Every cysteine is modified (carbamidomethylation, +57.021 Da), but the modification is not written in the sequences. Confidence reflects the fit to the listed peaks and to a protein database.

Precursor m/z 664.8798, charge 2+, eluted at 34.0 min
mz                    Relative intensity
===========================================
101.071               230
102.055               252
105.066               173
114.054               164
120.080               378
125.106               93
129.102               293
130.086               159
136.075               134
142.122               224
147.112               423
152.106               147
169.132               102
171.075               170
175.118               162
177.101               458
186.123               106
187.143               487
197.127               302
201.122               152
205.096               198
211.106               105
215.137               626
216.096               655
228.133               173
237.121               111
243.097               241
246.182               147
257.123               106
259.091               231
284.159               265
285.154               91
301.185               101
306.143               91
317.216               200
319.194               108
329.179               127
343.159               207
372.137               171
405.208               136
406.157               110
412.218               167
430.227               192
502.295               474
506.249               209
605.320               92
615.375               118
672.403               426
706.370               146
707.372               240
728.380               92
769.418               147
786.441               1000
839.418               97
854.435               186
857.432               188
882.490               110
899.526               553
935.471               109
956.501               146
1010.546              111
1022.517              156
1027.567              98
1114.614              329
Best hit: LTSQINGLGQAVK, probability 99%
Mods: none | Monoisotopic mass: 1327.7460 Da | Error: -0.7 ppm | Cleavages seen: 9 of 12 | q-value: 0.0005 | Measured neutral mass: 1327.745 Da | Order not fixed by the main ion series: L1-T2, S3-Q4, G9-Q10
Interpreted peaks: imm(Q) at 101.071, y1-H2O at 129.102, y1-NH3 at 130.086, y1 at 147.112, a2 at 187.143, b2-H2O at 197.127, b2 at 215.137, int SQ at 216.096, int IN at 228.133, y2 at 246.182, int GQA at 257.123, b3-H2O at 284.159, int ING at 285.154, y3 at 317.216, int SQI at 329.179, b4-H2O at 412.218, b4 at 430.227, y5 at 502.295, y6 at 615.375, y7 at 672.403, y8-NH3 at 769.418, y8 at 786.441, y9 at 899.526, y11 at 1114.614
Probable second peptide in the scan: GFTSDITVTSNGK [z=2] - b2 at 205.096, b3 at 306.143, y4 at 405.208, y6 at 605.320, y7 at 706.370

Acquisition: Proteins were cut into peptides with trypsin. The measurements were made on Q Exactive HF-X.